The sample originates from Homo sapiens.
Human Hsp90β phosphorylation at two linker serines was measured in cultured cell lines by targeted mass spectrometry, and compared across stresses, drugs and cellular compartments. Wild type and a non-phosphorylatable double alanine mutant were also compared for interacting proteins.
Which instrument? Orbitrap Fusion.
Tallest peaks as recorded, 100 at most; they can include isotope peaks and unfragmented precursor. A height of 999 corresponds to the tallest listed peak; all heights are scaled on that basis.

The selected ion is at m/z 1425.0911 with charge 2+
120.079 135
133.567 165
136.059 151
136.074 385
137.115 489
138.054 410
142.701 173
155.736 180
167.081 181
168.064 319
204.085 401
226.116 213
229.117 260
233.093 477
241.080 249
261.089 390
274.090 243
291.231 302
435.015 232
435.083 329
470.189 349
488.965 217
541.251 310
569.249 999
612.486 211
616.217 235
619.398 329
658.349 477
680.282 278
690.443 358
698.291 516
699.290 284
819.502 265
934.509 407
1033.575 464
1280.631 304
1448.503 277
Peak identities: none made
First choice: no reliable match
Precursor neutral mass: 2848.168 Da